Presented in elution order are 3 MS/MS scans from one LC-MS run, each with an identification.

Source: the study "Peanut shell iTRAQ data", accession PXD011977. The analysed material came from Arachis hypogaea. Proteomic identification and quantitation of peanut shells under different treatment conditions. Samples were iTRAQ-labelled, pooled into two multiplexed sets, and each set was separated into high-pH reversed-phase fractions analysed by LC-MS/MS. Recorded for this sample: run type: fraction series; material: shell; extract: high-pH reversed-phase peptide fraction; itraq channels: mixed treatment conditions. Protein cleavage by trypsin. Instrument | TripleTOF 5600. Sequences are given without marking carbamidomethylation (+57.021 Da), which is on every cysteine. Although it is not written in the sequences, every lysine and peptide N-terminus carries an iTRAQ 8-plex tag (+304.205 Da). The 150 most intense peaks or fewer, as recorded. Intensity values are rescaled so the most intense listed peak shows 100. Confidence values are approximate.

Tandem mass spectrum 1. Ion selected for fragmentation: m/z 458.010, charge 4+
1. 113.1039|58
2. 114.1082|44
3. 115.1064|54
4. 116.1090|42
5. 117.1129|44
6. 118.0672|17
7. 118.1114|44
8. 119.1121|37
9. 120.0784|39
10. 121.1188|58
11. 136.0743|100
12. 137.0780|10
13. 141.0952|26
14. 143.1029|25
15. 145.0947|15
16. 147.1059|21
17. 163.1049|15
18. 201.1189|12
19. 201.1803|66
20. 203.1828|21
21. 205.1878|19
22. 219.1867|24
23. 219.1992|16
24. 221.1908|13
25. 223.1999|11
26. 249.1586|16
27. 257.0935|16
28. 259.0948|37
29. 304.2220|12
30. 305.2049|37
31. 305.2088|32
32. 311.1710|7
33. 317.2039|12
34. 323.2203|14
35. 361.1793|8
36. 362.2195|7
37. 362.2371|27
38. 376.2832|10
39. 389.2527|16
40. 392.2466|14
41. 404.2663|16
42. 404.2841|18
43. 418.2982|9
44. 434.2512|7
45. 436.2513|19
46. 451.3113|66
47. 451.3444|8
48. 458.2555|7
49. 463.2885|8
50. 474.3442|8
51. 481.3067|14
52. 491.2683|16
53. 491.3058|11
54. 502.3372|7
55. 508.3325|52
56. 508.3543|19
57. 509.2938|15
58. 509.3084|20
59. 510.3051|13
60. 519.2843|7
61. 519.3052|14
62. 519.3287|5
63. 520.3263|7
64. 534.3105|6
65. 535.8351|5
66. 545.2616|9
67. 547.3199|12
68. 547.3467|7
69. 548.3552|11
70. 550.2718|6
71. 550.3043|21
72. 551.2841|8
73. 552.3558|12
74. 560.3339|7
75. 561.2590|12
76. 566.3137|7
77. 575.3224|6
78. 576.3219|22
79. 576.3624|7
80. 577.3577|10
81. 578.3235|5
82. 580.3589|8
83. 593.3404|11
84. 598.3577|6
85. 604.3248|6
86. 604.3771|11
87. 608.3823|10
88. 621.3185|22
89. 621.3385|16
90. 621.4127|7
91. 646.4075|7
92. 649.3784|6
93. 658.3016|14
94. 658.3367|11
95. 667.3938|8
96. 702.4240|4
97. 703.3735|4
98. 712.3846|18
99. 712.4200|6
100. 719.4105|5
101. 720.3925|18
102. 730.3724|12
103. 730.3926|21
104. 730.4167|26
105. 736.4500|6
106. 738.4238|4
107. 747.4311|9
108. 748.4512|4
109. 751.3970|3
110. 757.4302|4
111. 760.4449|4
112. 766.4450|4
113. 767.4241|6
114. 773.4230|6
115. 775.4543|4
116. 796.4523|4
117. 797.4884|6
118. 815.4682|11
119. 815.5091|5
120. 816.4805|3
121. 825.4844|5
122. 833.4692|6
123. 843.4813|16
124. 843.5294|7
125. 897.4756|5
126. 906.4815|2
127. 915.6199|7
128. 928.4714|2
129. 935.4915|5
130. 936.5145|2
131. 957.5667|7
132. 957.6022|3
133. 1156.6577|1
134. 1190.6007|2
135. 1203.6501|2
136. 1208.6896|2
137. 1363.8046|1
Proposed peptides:
#1 MNAVLVTEDTK [very likely, 90%]
Chemical formula: C65[13C]14H137N19[15N]2O25S | Cleavages seen: 9 of 10
Interpreted peaks: 451.3113: y1, 113.1039: reporter, 121.1188: reporter, 115.1064: reporter, 118.1114: reporter, 117.1129: reporter, 114.1082: reporter, 116.1090: reporter, 119.1121: reporter, 305.2088: whole tag, 550.3043: b2, 436.2513: b1, 720.3925: b4, 621.3385: b3, 552.3558: y2, 593.3404: a3, 815.4682: b5-18, 667.3938: y3, 833.4692: b5, 649.3784: y3-18, 897.4756: y5, 703.3735: b4-17, 1208.6896: y8

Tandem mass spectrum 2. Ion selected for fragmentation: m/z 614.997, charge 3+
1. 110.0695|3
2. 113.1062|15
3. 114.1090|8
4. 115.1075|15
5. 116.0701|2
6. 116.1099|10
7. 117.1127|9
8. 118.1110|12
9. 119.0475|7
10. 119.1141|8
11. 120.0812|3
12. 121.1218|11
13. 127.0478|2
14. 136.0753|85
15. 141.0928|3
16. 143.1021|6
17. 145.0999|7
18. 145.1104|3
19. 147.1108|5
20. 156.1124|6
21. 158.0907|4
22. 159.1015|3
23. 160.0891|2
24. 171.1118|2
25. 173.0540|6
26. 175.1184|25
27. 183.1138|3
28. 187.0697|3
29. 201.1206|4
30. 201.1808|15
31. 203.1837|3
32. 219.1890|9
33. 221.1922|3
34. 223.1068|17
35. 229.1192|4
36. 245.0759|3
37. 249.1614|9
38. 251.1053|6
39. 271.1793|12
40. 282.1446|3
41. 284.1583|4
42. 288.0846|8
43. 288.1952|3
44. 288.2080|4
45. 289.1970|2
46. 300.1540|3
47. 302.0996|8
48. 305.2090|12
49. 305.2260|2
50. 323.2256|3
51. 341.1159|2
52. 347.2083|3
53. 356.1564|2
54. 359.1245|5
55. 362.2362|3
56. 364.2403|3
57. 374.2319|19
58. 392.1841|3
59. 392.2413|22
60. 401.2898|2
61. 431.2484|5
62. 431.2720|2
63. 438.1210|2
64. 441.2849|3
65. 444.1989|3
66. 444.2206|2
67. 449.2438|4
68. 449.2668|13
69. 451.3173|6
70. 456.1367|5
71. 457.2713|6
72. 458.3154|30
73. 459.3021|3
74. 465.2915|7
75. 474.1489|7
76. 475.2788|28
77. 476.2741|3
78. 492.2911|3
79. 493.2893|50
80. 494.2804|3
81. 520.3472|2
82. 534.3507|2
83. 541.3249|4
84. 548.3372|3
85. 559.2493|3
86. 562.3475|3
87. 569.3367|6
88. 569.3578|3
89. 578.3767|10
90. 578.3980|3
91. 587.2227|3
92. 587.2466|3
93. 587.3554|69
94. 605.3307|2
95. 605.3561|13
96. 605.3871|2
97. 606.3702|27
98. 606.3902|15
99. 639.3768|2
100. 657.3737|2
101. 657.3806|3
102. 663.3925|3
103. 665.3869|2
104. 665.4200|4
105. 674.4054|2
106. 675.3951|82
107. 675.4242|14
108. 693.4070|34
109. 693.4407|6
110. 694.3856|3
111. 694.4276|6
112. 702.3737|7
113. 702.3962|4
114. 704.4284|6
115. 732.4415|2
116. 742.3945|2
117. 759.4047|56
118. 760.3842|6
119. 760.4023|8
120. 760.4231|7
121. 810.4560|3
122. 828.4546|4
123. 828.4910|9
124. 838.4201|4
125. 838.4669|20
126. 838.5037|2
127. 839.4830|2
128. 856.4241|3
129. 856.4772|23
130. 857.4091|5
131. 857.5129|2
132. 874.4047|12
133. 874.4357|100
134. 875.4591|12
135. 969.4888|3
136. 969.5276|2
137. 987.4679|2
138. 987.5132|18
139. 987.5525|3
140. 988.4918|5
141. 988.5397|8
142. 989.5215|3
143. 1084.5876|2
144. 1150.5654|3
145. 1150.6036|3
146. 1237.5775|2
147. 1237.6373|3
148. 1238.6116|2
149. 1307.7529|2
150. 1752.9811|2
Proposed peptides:
#1 STISYIDGDEGILR [near certain, 99%]
Chemical formula: C73[13C]7H131N20[15N]O28 | Cleavages seen: 13 of 13
Interpreted peaks: 874.4357: y8, 136.0753: imm Y, 675.3951: b4-18, 587.3554: y5, 759.4047: y7, 493.2893: b2, 693.4070: b4, 458.3154: y4, 475.2788: b2-18, 606.3702: b3, 175.1184: y1, 856.4772: b5, 392.2413: b1, 838.4669: b5-18, 987.5132: y9, 113.1062: reporter, 115.1075: reporter, 118.1110: reporter, 271.1793: y2-17, 121.1218: reporter, 116.1099: reporter, 578.3767: a3, 117.1127: reporter, 114.1090: reporter, 302.0996: internal GDE, 760.4023: y7 iso1, 288.0846: internal DGD, 119.1141: reporter, 702.3737: y6, 465.2915: a2, 173.0540: internal DG, 569.3367: y5-18, 857.4091: y8-17, 288.2080: y2, 229.1192: internal ID, 158.0907: y1-17, 245.0759: internal DE, 300.1540: internal EGI, 856.4241: y8-18, 187.0697: internal EG, 441.2849: y4-17, 1150.5654: y10, 969.4888: y9-18, 392.1841: internal YID, 282.1446: internal EGI-18, 1238.6116: b9-18, 401.2898: y3, 171.1118: internal GI, 1084.5876: b7

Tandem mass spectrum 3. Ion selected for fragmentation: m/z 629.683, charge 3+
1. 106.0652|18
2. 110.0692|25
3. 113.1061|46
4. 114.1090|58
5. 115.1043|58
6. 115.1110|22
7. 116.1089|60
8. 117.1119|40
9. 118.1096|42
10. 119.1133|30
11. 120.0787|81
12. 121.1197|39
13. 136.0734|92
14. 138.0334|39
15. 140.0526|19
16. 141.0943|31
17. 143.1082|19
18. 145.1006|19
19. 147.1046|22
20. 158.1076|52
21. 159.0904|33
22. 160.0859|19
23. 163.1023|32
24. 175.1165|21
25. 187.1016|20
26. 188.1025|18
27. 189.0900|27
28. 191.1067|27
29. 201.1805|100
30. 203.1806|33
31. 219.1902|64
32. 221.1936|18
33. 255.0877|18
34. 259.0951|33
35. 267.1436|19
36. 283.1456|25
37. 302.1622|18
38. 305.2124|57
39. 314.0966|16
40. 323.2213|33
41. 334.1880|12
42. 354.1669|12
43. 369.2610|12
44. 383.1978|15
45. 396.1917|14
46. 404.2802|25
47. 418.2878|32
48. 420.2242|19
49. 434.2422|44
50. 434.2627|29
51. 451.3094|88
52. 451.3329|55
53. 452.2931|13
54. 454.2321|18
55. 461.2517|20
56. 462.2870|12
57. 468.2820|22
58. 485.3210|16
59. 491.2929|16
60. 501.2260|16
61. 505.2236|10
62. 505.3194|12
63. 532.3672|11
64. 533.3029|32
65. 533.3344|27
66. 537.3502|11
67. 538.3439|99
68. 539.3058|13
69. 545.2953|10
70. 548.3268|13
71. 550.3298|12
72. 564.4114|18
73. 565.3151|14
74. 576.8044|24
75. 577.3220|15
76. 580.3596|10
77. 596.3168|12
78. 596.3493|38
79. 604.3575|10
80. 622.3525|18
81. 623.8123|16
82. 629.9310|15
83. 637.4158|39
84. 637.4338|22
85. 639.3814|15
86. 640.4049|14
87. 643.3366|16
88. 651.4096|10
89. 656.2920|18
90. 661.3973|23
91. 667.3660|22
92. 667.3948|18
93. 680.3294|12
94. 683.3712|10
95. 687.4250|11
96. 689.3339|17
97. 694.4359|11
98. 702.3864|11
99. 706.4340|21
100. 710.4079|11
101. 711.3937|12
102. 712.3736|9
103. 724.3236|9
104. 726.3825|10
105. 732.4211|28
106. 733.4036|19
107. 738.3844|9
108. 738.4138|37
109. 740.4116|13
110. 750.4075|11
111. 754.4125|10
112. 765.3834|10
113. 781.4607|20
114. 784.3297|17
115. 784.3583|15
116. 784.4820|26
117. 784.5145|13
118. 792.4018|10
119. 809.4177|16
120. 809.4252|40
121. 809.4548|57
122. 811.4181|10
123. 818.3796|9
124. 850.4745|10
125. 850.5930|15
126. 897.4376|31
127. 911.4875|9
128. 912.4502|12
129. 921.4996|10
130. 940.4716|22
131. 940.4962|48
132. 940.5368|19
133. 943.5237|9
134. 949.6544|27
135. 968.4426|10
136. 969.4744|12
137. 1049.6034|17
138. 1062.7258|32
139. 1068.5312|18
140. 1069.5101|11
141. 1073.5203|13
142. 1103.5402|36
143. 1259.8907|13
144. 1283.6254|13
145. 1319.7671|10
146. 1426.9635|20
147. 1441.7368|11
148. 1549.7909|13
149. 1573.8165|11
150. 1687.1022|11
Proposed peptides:
#1 YAGAAAMYFVSK [near certain, 99%]
Chemical formula: C74[13C]14H135N19[15N]2O22S | Cleavages seen: 10 of 11 | Protein's organism: Arachis hypogaea
Interpreted peaks: 538.3439: y2, 136.0734: imm Y, 451.3094: y1, 116.1089: reporter, 114.1090: reporter, 115.1043: reporter, 809.4548: b6, 305.2124: whole tag, 940.4962: b7, 113.1061: reporter, 118.1096: reporter, 117.1119: reporter, 121.1197: reporter, 637.4158: y3, 738.4138: b5, 1103.5402: b8, 119.1133: reporter, 784.4820: y4, 115.1110: reporter, 667.3660: b4, 468.2820: b1, 539.3058: b2, 710.4079: a5